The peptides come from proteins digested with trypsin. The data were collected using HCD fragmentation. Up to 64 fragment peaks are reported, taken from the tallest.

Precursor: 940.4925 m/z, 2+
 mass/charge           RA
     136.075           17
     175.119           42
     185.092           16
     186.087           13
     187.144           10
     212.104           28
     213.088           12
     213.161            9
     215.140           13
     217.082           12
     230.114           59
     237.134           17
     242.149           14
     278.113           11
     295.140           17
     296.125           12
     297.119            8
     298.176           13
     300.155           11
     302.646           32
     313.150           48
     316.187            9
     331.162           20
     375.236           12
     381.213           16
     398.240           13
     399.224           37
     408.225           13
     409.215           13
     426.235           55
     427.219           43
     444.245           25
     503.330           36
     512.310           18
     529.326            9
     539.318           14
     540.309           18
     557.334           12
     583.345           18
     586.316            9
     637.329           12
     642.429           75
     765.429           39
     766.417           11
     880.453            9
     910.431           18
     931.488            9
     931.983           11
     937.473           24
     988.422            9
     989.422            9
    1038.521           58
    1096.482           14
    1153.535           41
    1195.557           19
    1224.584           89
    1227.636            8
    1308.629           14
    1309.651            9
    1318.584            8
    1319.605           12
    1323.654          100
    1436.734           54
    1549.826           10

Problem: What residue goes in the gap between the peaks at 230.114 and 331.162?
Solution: Peak-to-peak difference 101.048; matches threonine (T), residue mass 101.048.

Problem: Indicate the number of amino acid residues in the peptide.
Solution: Its length is 17 residues.

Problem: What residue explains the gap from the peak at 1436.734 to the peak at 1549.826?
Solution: Subtraction gives 113.092, which matches the residue mass of leucine or isoleucine (L/I) (113.084).

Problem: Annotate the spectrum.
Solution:
y4: 503.33
y6: 765.43
y7: 880.45
y8: 937.47
y9: 1038.52
y11: 1224.58
y12: 1323.65
y13: 1436.73
y14: 1549.83
b2: 230.11
b3: 331.16
b4: 444.25
b5: 557.33
y14-H2O²⁺: 766.42
b2-H2O: 212.10
b2-NH3: 213.09
b3-H2O: 313.15
b4-H2O: 426.24
b4-NH3: 427.22
b5-H2O: 539.32
prec-H2O²⁺: 931.49
prec-NH3²⁺: 931.98
int(TI-CO): 187.14
int(IV): 213.16
int(TI): 215.14
int(DT): 217.08
int(TTI-H2O): 298.18
int(TTI): 316.19
int(IVAD): 399.22

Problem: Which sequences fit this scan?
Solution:
1) QTTIIVADTGDFDSIRK | very strong

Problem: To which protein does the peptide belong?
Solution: Transaldolase (EmuJ_000092800, A0A087VYA8), residues 12 to 28.

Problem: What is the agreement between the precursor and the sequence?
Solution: The calculated m/z comes out at 940.4916, for an error of +0.9 ppm.

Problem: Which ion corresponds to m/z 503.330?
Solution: The peak at m/z 503.330 is y4: the last 4 residues (SIRK), charge 1+.

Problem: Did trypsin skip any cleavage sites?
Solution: No cut occurred after R16, so the count is 1.